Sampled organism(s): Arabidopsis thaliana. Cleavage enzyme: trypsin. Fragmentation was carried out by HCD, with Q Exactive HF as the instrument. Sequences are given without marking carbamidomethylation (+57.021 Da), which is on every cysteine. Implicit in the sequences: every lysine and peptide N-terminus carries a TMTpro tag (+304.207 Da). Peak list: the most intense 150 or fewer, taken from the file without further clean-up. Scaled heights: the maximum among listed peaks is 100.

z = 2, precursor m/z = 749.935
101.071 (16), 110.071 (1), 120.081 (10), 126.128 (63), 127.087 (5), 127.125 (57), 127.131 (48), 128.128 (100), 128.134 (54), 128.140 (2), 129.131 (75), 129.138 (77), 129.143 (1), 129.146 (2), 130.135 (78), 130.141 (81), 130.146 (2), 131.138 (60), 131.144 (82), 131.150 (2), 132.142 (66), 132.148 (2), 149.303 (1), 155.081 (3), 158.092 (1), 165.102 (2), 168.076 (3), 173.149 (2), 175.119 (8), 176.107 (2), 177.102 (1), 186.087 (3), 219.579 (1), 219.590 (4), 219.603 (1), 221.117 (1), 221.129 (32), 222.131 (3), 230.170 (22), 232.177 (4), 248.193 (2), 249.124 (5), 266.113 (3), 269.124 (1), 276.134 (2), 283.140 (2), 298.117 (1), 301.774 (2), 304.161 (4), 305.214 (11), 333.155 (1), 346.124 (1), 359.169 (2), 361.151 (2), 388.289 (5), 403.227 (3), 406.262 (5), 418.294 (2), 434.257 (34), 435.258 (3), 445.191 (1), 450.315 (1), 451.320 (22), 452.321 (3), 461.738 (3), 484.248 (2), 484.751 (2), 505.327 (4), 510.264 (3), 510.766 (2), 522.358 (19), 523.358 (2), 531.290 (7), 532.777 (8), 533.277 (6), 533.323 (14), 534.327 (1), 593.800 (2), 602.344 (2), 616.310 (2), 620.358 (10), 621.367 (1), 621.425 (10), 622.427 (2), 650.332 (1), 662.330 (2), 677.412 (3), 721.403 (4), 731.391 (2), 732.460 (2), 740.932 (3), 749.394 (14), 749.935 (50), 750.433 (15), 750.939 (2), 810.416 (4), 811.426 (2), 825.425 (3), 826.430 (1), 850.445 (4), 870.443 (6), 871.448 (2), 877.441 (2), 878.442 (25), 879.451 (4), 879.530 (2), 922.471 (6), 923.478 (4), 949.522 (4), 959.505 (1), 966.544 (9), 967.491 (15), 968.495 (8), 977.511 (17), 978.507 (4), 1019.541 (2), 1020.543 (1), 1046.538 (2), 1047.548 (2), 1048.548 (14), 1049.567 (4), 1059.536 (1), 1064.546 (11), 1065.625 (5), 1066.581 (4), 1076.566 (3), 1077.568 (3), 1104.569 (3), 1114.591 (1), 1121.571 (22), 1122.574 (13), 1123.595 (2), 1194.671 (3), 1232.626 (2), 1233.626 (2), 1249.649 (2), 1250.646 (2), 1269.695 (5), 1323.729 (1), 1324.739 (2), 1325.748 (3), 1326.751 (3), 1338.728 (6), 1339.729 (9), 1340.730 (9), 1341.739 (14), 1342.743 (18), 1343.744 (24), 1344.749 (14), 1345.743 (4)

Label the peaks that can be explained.
y1 +K = 451.320; y2 +A = 522.358; y3 +V = 621.425; y6 +SEE = 966.544; b1 +E = 434.257; b2 +V = 533.323; b3 +S = 620.358; b5 +EE = 878.442; b6 +V = 977.511; b7 +A = 1048.548; y4-H2O = 732.460; y6-NH3 = 949.522; b3-H2O = 602.344; b4-H2O = 731.391; b6-H2O = 959.505; a1 = 406.262; a2 = 505.327; a5 = 850.445; prec-H2O++ = 740.932; prec++ = 749.935; internal SEE = 346.124; internal VSEE = 445.191; whole tag = 305.214; reporter ion = 126.128; reporter ion = 127.125; reporter ion = 127.131; reporter ion = 128.128; reporter ion = 128.134; reporter ion = 128.140; reporter ion = 129.131; reporter ion = 129.138; reporter ion = 129.143; reporter ion = 130.135; reporter ion = 130.141; reporter ion = 130.146; reporter ion = 131.138; reporter ion = 131.144; reporter ion = 131.150; reporter ion = 132.142; reporter ion = 132.148; b1 isotope = 435.258; y1 isotope = 452.321; y2 isotope = 523.358; b2 isotope = 534.327; b3 isotope = 621.367; y3 isotope = 622.427; prec++ isotope = 750.433; prec++ 2nd isotope = 750.939; b5 isotope = 879.451; b6 isotope = 978.507

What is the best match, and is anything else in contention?
  EVSEEVAK | secure

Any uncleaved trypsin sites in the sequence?
No site was missed.

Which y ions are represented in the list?
y1, y2, y3 and y6.

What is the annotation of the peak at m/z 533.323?
It is b2 at m/z 533.323: the first 2 residues (EV), charge 1+.